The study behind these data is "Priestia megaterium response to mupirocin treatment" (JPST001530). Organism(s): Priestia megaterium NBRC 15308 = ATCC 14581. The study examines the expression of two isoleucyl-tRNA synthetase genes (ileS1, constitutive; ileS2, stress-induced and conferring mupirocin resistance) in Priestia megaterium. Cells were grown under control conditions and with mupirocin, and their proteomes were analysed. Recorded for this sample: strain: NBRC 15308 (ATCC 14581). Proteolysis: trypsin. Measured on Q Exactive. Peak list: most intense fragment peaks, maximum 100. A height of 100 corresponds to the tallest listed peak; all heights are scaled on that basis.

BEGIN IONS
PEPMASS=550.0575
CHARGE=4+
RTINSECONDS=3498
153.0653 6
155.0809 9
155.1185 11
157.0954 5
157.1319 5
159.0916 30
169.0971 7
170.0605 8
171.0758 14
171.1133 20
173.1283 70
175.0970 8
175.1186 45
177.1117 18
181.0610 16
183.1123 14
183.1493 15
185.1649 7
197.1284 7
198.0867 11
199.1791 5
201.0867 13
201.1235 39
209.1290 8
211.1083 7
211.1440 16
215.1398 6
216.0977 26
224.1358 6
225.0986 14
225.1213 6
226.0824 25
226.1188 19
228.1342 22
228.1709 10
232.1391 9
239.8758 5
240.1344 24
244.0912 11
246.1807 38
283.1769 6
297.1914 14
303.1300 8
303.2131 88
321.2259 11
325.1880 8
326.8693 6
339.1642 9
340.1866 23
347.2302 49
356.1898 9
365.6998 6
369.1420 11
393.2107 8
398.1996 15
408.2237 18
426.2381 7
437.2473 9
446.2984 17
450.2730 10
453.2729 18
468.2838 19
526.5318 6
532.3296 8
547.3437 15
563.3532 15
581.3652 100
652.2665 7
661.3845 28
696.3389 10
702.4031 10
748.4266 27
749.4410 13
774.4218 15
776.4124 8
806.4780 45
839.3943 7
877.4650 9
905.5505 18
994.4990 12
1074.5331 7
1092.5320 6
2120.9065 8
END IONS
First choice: KPLELPAGVTVTNESNTVTVK (prob. 0.99)
Calculated monoisotopic mass: 2196.2002 Da
Error: +0.3 ppm
Backbone bonds with an ion: 13 of 20
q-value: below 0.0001
Protein: Large ribosomal subunit protein uL6 (rplF, A0A0B6ALR2)
Protein positions: 7-27
Measured neutral mass: 2196.201 Da
Order not shown by the fragments: K1-E4, P6-A7, T10-V11, T12-N13, V20-K21
Peak assignments:
209.13: b2-NH3+
215.14: y4-NH3++
226.12: internal PAG
228.13: internal AGV
228.17: y2-H2O+
246.18: y2+
303.13: internal SNT
321.23: b3-H2O+
325.19: internal PAGV
340.19: internal PLE
347.23: y3+
426.24: internal PAGVT
446.30: y4+
450.27: b4-H2O+
453.27: b9++
468.28: b4+
547.34: y5+
563.35: b5-H2O+
581.37: b5+
661.38: y6+
748.43: y7+
749.44: b7+
806.48: b8+
877.47: y8+
905.55: b9+
1074.53: y10-H2O+
1092.53: y10+